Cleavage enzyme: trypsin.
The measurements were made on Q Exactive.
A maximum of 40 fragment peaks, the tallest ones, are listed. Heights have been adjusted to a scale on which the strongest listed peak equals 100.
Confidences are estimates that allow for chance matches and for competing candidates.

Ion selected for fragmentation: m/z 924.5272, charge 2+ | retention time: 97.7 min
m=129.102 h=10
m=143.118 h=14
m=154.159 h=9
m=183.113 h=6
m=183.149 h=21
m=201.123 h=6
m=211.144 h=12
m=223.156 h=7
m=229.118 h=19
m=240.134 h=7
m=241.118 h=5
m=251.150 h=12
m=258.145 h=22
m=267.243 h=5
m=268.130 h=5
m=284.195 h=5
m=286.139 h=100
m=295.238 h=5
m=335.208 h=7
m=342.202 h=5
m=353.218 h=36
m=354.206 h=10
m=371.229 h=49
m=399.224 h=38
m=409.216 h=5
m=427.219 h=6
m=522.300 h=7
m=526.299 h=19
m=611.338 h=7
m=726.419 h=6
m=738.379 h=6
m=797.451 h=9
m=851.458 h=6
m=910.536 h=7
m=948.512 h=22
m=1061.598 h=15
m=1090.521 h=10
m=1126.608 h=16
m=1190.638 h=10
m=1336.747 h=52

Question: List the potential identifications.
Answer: LDGIIPISELASLHIEK - very strong, 99%

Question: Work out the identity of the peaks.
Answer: 129.102 y1-H2O+ | 183.149 internal IP-CO | 201.123 a2+ | 211.144 internal IP | 223.156 internal LH-CO | 229.118 b2+ | 251.150 internal LH | 258.145 a3+ | 268.130 b3-H2O+ | 284.195 internal GII | 286.139 b3+ | 371.229 y3-H2O+ | 399.224 b4+ | 427.219 internal PISE | 526.299 y4+ | 611.338 internal PISELA | 726.419 y6+ | 797.451 y7+ | 910.536 y8+ | 1126.608 y10+ | 1336.747 y12+

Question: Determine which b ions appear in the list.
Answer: b2, b3 and b4.

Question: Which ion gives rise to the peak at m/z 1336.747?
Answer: Ion y12+ is the peak at m/z 1336.747: the last 12 residues (PISELASLHIEK), charge 1+.

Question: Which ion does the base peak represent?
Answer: Assignment for m/z 286.139: b3+, i.e. the first 3 residues (LDG), charge 1+.

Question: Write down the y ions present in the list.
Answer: y4, y6, y7, y8, y10 and y12.